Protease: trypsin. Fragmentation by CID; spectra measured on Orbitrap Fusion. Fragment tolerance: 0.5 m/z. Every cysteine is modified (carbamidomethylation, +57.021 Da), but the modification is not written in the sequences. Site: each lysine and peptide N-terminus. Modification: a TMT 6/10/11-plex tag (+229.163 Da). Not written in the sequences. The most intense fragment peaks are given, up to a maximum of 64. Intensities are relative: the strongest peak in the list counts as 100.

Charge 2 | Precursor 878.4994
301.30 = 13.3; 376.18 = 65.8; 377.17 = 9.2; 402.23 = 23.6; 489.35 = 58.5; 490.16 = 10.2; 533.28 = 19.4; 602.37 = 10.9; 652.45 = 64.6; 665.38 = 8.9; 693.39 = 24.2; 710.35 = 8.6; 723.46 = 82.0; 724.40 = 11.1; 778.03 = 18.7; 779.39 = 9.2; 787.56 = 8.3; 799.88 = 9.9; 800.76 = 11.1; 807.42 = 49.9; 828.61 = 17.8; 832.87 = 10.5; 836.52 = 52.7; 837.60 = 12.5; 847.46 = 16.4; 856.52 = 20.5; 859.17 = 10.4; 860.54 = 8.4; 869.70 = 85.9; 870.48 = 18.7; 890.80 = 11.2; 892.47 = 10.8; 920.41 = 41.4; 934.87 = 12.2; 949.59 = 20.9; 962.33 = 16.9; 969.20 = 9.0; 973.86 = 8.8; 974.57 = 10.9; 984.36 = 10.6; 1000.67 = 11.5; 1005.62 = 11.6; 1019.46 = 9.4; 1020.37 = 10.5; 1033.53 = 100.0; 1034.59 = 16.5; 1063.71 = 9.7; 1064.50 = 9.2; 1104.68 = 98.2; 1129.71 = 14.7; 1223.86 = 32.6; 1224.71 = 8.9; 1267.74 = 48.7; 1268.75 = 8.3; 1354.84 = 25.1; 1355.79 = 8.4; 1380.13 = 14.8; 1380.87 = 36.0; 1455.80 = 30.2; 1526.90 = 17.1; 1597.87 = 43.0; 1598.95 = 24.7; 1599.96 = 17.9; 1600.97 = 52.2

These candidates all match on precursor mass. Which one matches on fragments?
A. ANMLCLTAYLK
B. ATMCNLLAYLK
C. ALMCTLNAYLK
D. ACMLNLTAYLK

B
Matching b and y ions: 10 for A, 20 for B, 11 for C and 10 for D.

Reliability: 0.99
Labelled peaks: y1+ = 376.18, y2+ = 489.35, y3+ = 652.45, y4+ = 723.46, y5+ = 836.52, y6+ = 949.59, y7+ = 1063.71, y8+ = 1223.86, y9+ = 1354.84, y10+ = 1455.80, b1+ = 301.30, b2+ = 402.23, b3+ = 533.28, b4+ = 693.39, b5+ = 807.42, b6+ = 920.41, b7+ = 1033.53, b8+ = 1104.68, b9+ = 1267.74, b10+ = 1380.87, a4+ = 665.38, a5+ = 779.39, a6+ = 892.47, precursor-H2O++ = 869.70, y1+ isotope = 377.17, y2+ isotope = 490.16, y4+ isotope = 724.40, y5+ isotope = 837.60, b7+ isotope = 1034.59, y8+ isotope = 1224.71, b9+ isotope = 1268.75, y9+ isotope = 1355.79